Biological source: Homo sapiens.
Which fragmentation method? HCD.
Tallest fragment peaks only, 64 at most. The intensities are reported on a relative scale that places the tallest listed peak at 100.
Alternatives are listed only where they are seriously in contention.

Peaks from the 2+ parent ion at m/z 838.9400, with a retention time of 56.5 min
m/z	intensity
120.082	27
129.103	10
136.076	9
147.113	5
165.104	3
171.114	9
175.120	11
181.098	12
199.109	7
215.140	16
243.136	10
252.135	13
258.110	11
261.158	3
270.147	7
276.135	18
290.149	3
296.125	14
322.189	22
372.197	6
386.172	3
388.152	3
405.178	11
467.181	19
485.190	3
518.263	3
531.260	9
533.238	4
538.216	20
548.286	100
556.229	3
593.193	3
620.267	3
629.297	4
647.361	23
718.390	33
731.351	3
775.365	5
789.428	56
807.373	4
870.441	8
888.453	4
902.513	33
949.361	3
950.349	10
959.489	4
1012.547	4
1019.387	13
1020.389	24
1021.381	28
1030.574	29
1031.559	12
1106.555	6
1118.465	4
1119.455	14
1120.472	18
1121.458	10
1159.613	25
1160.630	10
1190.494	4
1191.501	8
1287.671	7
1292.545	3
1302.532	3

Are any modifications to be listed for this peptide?
No, none.

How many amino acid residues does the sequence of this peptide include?
Number of residues: 14.

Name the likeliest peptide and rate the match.
EIFQEQLAAVPEFR
Probability: 99%
Not ruled out: none found

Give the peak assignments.
175.12 y1
322.19 y2
548.29 y4
718.39 y6
789.43 y7
902.51 y8
1030.57 y9
1159.61 y10
1287.67 y11
243.14 b2
518.26 b4
775.37 b6
888.45 b7
959.49 b8
531.26 y4-NH3
372.20 b3-H2O
629.30 b5-H2O
870.44 b7-H2O
215.14 a2
171.11 AV internal
258.11 QE internal
276.14 FQ internal
386.17 QEQ internal
405.18 FQE internal
533.24 FQEQ internal
120.08 F immonium

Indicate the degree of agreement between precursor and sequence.
Calculated m/z 838.9358 implies an error of +5.1 ppm.

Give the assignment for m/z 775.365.
m/z 775.365 is identified as b6, representing the first 6 residues (EIFQEQ), charge 1+.

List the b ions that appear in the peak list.
b2, b4, b6, b7 and b8.